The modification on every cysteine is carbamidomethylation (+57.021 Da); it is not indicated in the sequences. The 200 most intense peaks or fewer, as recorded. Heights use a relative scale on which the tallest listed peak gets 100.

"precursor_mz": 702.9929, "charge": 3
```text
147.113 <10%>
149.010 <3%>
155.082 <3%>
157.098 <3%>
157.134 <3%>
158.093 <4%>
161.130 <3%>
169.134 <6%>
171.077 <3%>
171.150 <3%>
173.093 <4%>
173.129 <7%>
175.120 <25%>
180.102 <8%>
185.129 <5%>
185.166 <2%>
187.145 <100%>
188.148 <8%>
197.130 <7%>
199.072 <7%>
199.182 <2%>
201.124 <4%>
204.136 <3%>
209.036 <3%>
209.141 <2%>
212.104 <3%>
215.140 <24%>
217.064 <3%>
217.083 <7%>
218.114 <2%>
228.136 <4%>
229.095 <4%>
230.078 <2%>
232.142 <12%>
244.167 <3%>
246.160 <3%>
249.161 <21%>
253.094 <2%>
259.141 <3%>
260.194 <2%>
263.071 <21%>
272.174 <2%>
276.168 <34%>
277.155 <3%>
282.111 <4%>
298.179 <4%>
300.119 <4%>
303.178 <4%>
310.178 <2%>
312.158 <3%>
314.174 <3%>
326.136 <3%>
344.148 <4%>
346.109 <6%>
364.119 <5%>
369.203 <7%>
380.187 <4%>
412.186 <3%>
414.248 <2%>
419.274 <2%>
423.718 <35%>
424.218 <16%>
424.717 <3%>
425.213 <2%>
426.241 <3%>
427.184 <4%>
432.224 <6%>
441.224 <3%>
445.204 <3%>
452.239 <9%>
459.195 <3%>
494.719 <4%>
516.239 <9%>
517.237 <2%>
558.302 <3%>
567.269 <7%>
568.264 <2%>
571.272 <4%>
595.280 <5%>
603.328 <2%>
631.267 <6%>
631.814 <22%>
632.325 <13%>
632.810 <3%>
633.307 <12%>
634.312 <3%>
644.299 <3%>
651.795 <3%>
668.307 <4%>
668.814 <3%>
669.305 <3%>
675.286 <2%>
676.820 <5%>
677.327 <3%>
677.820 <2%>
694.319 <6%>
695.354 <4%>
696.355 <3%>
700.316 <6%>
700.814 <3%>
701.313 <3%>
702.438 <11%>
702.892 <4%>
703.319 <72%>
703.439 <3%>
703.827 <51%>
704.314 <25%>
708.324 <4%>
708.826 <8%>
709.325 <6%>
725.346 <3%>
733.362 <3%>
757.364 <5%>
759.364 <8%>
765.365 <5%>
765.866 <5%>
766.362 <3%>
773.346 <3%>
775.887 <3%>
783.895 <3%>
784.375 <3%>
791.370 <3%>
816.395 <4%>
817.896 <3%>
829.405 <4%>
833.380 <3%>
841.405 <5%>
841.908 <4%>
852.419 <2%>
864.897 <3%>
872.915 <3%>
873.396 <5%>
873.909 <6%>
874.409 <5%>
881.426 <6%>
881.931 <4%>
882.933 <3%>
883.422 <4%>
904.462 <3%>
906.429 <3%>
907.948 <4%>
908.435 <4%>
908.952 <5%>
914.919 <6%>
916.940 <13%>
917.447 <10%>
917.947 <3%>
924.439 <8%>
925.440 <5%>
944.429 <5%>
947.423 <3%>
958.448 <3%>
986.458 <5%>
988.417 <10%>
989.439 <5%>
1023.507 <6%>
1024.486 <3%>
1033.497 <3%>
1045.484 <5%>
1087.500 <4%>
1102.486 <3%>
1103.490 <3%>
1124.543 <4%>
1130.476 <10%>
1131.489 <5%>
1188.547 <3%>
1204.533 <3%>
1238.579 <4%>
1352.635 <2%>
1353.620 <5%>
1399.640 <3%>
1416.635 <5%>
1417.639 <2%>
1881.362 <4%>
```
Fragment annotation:
y1 175.120
y2 232.142
y3 369.203
y4 516.239
y5 631.267
y6 759.364
y6++ 380.187
y8++ 494.719
y9 1087.500
y10 1188.547
y11++ 651.795
y12 1416.635
y12++ 708.826
y13++ 765.365
y15++ 873.396
b2 215.140
y1-NH3 158.093
y4-CH4SO 452.239
y5-CH4SO 567.269
y8-CH4SO 924.439
y9-CH4SO 1023.507
y12-CH4SO 1352.635
y12-CH4SO++ 676.820
y12-NH3++ 700.316
y13-CH4SO++ 733.362
y15-CH4SO++ 841.405
y15-NH3++ 864.897
b2-H2O 197.130
b3-CH4SO 298.179
b4-H2O 459.195
a2 187.145
int M[Oxidation]DT-H2O 346.109
int M[Oxidation]DT 364.119
a2 13C 188.148
y4 13C 517.237
y12-CH4SO++ 13C 677.327
y12-NH3++ 13C 700.814
y12-NH3++ 13C2 701.313
y12++ 13C 709.325
y13++ 13C 765.866
y13++ 13C2 766.362
y15-CH4SO++ 13C 841.908
y8-CH4SO 13C 925.440
y12 13C 1417.639
Best candidate: TLM[Oxidation]DTINNTVNDKDM[Oxidation]HGR - firm, 99%
PTMs: oxidation on M3 and oxidation on M15
Molecular formula: C83H139N27O33S2
Theoretical neutral mass: 2105.9470 Da
Matched intensity: 31%
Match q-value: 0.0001
Precursor neutral mass: 2105.957 Da
Order not shown by the fragments: T1-L2, D4-T5, N11-D12

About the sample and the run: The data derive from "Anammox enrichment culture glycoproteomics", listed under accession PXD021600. Species listed for the study: Candidatus Kuenenia stuttgartensis and Candidatus Brocadia sapporoensis. The study characterises the surface-layer protein glycosylation of anammox bacteria, mainly Ca. Kuenenia stuttgartiensis, using a new untargeted glycoproteomics approach that bins glycan masses from high-resolution shotgun proteomics data. Enrichment culture biomass and a gel-isolated putative surface-layer protein of Ca. Brocadia sapporoensis were analysed. Recorded for this sample: material: enrichment culture biomass. Digested with trypsin. Peptides were fragmented with HCD and the spectra were recorded on Q Exactive.